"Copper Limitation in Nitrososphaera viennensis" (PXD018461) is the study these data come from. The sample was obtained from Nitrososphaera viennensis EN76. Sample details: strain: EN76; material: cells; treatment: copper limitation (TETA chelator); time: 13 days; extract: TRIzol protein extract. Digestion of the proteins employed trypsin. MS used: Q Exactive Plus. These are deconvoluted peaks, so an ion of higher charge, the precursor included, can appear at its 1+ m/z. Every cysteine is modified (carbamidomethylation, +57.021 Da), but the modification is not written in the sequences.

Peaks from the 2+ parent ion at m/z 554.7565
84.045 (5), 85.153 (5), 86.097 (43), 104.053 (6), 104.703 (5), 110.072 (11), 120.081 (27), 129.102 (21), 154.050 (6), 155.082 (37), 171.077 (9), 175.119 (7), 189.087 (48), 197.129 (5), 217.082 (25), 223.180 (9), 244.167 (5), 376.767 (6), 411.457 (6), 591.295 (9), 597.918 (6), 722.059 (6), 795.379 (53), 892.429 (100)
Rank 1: SEPGFTWER
Probability correct: 99%
Mods: none
Molecular formula: C50H69N13O16
Precursor error: -0.1 ppm
Cleavages seen: 4 of 8
Precursor neutral mass: 1107.498 Da
Stretches of unproven order: S1-E2, G4-F5, T6-E8
Peak identities: 84.045 Imm-E-H2O; 120.081 Imm-F; 155.082 PG internal; 175.119 y1; 189.087 a2; 217.082 b2; 591.295 y4; 795.379 y6; 892.429 y7